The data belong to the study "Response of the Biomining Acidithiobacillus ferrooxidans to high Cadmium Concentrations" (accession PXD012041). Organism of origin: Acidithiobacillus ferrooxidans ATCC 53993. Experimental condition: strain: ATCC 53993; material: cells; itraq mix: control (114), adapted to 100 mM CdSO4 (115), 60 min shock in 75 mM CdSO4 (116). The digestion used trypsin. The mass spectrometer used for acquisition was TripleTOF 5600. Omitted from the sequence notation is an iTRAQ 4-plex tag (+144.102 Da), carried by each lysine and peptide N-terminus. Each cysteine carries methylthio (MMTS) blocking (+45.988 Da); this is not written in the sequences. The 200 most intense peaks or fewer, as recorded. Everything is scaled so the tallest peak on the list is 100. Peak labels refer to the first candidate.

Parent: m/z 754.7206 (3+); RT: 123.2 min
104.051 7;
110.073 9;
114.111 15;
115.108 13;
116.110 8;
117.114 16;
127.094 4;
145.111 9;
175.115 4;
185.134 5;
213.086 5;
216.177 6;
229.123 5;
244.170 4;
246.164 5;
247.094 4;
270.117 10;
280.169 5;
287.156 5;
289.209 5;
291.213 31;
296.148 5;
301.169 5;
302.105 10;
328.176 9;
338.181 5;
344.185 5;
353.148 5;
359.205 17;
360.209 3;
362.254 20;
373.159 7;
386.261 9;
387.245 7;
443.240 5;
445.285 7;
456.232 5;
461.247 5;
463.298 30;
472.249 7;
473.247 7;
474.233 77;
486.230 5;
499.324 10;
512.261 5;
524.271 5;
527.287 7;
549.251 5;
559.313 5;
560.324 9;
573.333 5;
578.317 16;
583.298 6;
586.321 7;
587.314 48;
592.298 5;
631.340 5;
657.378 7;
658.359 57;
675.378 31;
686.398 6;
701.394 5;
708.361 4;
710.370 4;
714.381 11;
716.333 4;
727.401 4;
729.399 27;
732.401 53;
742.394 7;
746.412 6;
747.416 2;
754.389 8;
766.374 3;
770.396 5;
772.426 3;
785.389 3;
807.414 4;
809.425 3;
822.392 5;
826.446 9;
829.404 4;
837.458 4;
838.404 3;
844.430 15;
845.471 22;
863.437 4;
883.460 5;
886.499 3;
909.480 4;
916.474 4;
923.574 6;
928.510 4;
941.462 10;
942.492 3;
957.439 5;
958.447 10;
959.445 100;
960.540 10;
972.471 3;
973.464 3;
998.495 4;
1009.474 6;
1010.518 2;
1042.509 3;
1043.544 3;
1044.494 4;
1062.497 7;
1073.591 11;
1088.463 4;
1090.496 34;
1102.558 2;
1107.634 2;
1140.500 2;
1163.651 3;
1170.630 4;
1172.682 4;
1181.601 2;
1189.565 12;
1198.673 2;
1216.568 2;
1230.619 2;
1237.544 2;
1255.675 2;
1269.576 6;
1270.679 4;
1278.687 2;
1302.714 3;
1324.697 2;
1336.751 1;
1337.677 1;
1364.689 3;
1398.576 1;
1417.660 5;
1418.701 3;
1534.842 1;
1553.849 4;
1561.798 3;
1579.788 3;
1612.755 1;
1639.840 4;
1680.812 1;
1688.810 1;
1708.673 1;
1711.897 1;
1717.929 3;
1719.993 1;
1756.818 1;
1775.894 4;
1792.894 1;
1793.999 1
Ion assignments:
104.05	M immonium
114.11	reporter
115.11	reporter
116.11	reporter
117.11	reporter
145.11	intact tag
213.09	internal PD
291.21	y1
359.21	b2
360.21	b2 13C
362.25	y2
445.29	y3-H2O
463.30	y3
472.25	y8-NH3++
474.23	b3
560.32	y4-H2O
578.32	y4
587.31	b4
657.38	y5-H2O
658.36	b5
675.38	y5
701.39	a6
714.38	y6-H2O
729.40	b6
732.40	y6
829.40	y15-H2O++
844.43	b7
845.47	y7
942.49	y8-H2O
959.45	b8
1062.50	a9
1073.59	y9
1090.50	b9
1172.68	y10
1189.57	b10
1417.66	b12
Peptide: VDDIAADDMVLDIGPDTAK
Assignment confidence: confident, 99%
Modifications: only the fixed ones
Formula: C91[13C]6H160N22[15N]2O35S
Calculated monoisotopic mass: 2261.1341 Da
Precursor mass error: +2.6 ppm
Matched intensity: 60%
Bond coverage: 16 of 18
Order not fixed by the main ion series: V1-D2, L11-D12